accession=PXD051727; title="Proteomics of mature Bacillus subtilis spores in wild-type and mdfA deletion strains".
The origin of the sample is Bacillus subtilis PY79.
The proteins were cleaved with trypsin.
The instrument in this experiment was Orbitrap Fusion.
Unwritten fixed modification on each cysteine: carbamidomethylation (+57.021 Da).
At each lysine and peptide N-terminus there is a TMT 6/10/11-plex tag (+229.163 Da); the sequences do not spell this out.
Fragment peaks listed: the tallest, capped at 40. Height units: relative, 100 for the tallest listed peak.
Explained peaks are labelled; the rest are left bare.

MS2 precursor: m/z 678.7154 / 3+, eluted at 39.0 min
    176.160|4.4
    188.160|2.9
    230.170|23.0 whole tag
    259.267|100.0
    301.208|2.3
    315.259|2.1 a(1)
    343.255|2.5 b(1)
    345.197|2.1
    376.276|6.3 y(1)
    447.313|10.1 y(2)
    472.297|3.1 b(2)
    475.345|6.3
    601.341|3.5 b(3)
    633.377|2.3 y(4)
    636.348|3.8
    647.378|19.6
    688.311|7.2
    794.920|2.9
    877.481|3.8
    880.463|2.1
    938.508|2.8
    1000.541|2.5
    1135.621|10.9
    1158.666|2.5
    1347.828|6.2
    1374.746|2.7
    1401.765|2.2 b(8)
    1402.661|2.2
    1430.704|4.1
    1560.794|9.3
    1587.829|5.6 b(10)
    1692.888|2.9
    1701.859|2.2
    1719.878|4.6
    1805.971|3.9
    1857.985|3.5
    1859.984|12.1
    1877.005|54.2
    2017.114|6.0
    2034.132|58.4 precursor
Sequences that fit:
#1 LEEAKENEADAK | high, 90%
PTMs: only the fixed ones
Error: -0.3 ppm
Explained intensity: 29%
Bonds covered: 6 of 11
Neutral mass: 2033.124 Da
Order not fixed by the main ion series: A4-E8, A9-D10